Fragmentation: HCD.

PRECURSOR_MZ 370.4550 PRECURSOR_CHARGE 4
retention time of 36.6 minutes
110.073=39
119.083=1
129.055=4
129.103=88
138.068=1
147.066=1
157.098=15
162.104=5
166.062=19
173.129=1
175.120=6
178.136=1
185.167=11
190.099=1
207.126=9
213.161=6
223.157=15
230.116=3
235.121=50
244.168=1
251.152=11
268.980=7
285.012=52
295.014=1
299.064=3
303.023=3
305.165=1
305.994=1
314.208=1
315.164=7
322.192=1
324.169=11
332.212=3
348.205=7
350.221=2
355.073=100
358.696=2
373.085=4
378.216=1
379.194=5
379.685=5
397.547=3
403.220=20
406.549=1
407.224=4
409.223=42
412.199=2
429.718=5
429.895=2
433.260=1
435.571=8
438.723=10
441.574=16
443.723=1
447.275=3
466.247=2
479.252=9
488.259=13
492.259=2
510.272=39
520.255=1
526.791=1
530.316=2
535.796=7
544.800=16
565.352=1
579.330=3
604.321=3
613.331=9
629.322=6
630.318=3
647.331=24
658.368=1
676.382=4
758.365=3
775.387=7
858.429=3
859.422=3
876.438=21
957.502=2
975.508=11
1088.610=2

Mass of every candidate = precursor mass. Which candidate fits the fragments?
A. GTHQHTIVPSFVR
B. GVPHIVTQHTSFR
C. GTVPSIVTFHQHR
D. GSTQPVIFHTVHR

B
Matched b and y fragment ions: 3 for A, 17 for B, 2 for C and 2 for D.

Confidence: 99%
Marked peaks: 175.120 y1, 322.192 y2, 409.223 y3, 510.272 y4, 647.331 y5, 324.169 y5 2+, 775.387 y6, 876.438 y7, 438.723 y7 2+, 975.508 y8, 488.259 y8 2+, 544.800 y9 2+, 613.331 y10 2+, 441.574 y11 3+, 157.098 b2, 535.796 b10 2+, 435.571 b12 3+, 305.165 y2-NH3, 492.259 y4-H2O, 629.322 y5-H2O, 315.164 y5-H2O 2+, 758.365 y6-NH3, 379.194 y6-H2O 2+, 379.685 y6-NH3 2+, 858.429 y7-H2O, 429.718 y7-H2O 2+, 957.502 y8-H2O, 479.252 y8-H2O 2+, 604.321 y10-H2O 2+, 526.791 b10-H2O 2+, 129.103 a2, 185.167 internal IV-CO, 207.126 internal PH-CO, 213.161 internal IV, 223.157 internal HI-CO, 230.116 internal TQ, 235.121 internal PH, 251.152 internal HI, 314.208 internal IVT, 348.205 internal PHI, 350.221 internal HIV, 447.275 internal VPHI, 466.247 internal VTQH, 676.382 internal PHIVTQ, 110.073 imm. H